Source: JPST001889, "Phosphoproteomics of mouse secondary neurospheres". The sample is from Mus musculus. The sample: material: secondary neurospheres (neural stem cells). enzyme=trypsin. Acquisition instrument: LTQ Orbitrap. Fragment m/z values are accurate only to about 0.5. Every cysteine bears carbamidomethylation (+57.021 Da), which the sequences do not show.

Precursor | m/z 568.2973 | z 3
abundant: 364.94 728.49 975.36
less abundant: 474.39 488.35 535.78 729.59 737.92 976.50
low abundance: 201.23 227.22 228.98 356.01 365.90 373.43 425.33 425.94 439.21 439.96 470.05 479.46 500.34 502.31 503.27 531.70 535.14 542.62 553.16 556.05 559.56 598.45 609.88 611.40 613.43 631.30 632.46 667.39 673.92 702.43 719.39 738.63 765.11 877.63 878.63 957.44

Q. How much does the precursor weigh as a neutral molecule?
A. Evaluating 3 × (m/z − 1.00728) gives 1701.870 Da.

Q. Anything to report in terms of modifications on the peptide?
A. Yes, the peptide carries phosphorylation on S6.

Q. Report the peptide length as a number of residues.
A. Residues: 14.

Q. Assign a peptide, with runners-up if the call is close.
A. DIQKLS[Phospho]PIPEEVVR (confidence 0.99)

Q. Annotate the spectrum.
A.
502.31 → y4
631.30 → y5
728.49 → y6
364.94 → y6(2+)
553.16 → y9(2+)
609.88 → y10(2+)
673.92 → y11(2+)
737.92 → y12(2+)
228.98 → b2
975.36 → b8
488.35 → b8(2+)
877.63 → b8-H3PO4
439.21 → b8-H3PO4(2+)
201.23 → a2
535.78 → p-H3PO4(3+)
503.27 → y4 iso1
632.46 → y5 iso1
729.59 → y6 iso1
878.63 → b8-H3PO4 iso1
976.50 → b8 iso1

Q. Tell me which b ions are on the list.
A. b2 and b8.